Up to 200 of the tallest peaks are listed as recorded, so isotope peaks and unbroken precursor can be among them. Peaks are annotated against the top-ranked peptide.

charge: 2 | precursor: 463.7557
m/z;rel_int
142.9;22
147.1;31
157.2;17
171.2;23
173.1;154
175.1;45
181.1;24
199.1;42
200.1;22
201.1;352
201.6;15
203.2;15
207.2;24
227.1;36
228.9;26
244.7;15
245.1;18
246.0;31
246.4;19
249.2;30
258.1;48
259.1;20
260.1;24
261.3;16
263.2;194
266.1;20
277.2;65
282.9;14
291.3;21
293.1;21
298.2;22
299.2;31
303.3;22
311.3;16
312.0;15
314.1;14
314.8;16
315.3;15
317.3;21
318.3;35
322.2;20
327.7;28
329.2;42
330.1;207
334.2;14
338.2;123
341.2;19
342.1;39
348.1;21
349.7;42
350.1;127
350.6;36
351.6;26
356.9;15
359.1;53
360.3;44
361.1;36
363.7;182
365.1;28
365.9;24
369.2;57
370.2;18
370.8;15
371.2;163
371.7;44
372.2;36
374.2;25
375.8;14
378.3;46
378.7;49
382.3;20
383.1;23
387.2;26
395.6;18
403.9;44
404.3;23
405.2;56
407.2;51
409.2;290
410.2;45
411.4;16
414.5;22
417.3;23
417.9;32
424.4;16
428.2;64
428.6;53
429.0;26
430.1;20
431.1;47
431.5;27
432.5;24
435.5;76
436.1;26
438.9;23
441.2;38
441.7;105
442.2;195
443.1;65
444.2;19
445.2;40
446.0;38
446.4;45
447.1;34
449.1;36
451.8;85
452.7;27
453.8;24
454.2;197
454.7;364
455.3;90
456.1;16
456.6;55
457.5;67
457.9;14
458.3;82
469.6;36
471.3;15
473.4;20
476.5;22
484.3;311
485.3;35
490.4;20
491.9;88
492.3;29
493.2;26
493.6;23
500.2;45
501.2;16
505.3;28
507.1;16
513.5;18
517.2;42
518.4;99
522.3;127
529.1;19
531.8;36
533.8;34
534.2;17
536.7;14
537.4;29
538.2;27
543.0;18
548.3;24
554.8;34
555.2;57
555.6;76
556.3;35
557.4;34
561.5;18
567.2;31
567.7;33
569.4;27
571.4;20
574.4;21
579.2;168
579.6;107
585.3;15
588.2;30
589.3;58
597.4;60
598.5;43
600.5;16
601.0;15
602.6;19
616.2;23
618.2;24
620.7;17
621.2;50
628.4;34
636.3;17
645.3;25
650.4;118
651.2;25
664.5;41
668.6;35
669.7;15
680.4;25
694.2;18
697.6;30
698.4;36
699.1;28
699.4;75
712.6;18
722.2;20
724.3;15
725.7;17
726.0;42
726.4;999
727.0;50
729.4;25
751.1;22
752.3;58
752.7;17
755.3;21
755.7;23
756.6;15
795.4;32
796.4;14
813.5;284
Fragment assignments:
175.1 y1+ +R
338.2 y2+ +Y
409.2 y3+ +A
522.3 y4+ +L
579.2 y5+ +G
726.4 y6+ +F
363.7 y6++
813.5 y7+ +S
201.1 b2+ +IS
405.2 b4+ +FG
518.4 b5+ +L
330.1 b3-H2O+
387.2 b4-H2O+
571.4 b6-H2O+
173.1 a2+
454.7 parent-H2O++
410.2 y3+ M+1
Peptide: ISFGLAYR - 99%
PTMs: none; Mass error: -5.7 ppm; Intensity explained: 34%; Bond coverage: 7 of 7; Neutral mass: 925.497 Da

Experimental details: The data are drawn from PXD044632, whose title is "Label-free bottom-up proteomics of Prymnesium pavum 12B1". Sample from Prymnesium parvum. Experimental condition: strain: 12B1; material: lyophilized cell pellet; extract: tryptic peptides (urea/SDS lysate). The sample was digested using trypsin. Mass spectrometer: Orbitrap Fusion. Fragmentation method: CID. Low-resolution MS/MS; allow 0.5 m/z on fragment masses.